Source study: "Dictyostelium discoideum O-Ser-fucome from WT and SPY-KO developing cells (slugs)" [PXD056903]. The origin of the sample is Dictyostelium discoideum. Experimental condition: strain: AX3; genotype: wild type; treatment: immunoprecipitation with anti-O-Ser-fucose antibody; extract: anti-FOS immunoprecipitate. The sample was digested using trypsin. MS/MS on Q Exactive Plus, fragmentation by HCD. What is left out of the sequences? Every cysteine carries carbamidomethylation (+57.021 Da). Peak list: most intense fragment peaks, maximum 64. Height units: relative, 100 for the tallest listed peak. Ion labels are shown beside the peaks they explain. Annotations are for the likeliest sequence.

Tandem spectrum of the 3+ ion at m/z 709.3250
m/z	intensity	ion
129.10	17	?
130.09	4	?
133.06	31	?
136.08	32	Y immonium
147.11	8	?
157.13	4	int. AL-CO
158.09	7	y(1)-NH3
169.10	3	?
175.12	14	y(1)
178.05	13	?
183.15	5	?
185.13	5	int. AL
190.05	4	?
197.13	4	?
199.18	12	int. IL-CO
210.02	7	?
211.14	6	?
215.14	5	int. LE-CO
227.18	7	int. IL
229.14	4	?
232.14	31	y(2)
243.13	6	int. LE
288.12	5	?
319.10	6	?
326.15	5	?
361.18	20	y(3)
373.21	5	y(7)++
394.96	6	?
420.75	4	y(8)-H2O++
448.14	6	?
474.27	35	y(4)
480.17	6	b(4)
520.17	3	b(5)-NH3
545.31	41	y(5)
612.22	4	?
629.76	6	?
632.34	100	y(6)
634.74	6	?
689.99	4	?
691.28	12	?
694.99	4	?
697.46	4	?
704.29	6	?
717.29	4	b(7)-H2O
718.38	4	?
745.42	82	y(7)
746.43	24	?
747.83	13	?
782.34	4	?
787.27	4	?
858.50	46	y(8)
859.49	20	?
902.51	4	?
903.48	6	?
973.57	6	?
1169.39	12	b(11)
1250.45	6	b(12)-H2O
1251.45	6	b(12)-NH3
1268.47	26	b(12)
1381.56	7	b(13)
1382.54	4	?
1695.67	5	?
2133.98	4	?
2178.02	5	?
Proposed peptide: SDYNGPTCCGGVILSALEGR, 99%
Calculated mass: 2124.9568 Da; Share of listed intensity explained: 65%; From protein: V-type proton ATPase subunit E (vatE, O00780); Taxon: Dictyostelium discoideum; Neutral mass: 2124.953 Da; Residues whose order the peaks leave open: S1-N4, G5-G11